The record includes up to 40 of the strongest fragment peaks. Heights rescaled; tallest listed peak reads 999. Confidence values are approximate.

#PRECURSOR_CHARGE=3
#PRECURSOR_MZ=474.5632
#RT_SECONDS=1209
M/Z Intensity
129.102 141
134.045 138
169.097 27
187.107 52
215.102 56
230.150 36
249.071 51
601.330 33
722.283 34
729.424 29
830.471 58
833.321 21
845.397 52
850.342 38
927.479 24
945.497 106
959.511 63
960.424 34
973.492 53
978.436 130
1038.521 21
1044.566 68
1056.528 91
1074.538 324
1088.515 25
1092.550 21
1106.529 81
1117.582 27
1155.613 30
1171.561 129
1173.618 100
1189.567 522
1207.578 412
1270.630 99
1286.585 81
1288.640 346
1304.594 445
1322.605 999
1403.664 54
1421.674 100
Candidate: VDTKKQKTDEDD, 99%
Molecular formula: C57H96N16O26; Theoretical neutral mass: 1420.6682 Da; Error: -0.3 ppm; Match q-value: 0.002
Peak assignments:
134.045: y1+
187.107: a2+
215.102: b2+
230.150: TK internal
249.071: y2+
722.283: y6+
833.321: y7-NH3+
850.342: y7+
960.424: y8-H2O+
978.436: y8+
1044.566: b9+
1088.515: y9-H2O+
1106.529: y9+
1173.618: b10+
1189.567: y10-H2O+
1207.578: y10+
1270.630: b11-H2O+
1288.640: b11+
1304.594: y11-H2O+
1322.605: y11+
1421.674: prec+

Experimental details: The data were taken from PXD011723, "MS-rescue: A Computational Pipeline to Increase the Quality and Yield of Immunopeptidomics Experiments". This one is from Homo sapiens. Recorded for this sample: strain: Jurkat; material: cells; health: T-cell acute lymphoblastic leukemia; treatment: lysis with sodium deoxycholate; dose: 0.25% (w/v); extract: HLA class I immunoprecipitation (W6/32); fraction: pooled even fractions. Prep note: protease digestion skipped. Mass spectrometer: Orbitrap Fusion Lumos.